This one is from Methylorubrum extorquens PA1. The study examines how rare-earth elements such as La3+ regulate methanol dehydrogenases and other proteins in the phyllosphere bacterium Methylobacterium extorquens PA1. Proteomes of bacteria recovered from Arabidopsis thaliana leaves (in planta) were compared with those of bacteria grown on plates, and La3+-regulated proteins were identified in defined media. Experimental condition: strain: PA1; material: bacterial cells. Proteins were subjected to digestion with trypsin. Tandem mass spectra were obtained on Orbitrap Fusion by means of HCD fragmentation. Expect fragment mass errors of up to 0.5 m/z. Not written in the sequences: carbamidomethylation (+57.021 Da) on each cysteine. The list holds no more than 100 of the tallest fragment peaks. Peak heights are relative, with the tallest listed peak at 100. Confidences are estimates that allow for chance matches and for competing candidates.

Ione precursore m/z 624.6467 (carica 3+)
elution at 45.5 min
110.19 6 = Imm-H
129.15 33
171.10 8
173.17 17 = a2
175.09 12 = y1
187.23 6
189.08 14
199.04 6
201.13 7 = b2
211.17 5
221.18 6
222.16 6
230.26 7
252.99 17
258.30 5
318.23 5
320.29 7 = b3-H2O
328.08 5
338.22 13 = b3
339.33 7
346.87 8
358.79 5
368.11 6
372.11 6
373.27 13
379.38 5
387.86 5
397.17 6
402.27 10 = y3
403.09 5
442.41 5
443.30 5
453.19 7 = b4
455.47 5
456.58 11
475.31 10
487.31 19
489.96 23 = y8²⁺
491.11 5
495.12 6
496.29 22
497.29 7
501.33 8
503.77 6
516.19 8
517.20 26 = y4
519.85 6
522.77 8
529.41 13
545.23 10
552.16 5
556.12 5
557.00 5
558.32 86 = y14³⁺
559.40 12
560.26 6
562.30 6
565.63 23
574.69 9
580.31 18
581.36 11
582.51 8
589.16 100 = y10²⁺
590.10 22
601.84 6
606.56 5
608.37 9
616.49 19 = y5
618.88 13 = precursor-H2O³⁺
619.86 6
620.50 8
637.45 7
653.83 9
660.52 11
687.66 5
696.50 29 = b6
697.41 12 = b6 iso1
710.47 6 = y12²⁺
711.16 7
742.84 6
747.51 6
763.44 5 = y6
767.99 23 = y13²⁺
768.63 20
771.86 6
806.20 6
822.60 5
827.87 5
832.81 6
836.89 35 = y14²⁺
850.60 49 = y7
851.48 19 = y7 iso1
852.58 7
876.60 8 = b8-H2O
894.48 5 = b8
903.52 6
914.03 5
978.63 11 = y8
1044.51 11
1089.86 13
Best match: SLHDQDPTKSFVDLNR [99%]
Mods: none
Cleavages seen: 11 of 15
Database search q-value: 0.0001
Species: Methylorubrum extorquens
Neutral mass: 1870.918 Da
Order not shown by the fragments: S1-L2, Q5-D6, P7-T8, L14-N15